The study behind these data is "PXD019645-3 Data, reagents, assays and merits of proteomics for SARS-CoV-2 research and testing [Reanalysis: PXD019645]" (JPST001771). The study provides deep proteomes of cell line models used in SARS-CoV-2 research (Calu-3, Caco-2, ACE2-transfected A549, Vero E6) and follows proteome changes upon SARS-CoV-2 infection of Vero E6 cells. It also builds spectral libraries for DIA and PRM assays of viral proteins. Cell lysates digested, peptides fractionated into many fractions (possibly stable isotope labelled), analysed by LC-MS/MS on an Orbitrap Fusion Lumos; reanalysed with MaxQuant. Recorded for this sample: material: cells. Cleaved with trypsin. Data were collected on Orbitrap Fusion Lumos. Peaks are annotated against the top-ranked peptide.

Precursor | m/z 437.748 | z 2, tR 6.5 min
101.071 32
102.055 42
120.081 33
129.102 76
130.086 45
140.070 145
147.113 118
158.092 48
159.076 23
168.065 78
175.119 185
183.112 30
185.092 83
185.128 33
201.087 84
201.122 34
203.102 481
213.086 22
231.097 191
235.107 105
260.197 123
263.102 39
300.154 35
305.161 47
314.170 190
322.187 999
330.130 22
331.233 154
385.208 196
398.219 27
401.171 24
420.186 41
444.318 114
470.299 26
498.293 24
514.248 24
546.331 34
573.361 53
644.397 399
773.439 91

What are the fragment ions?
* 203.10 = a2
* 644.40 = y6
* 385.21 = int(AEIA)
* 231.10 = b2
* 314.17 = int(AEI)
* 331.23 = y3
* 260.20 = y2
* 147.11 = y1
* 444.32 = y4
* 773.44 = y7
* 129.10 = y1-H2O
* 573.36 = y5
* 130.09 = y1-NH3
* 102.06 = immonium E
* 213.09 = b2-H2O
* 330.13 = int(EAE)

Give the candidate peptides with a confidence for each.
TEAEIALK
Certainty: near certain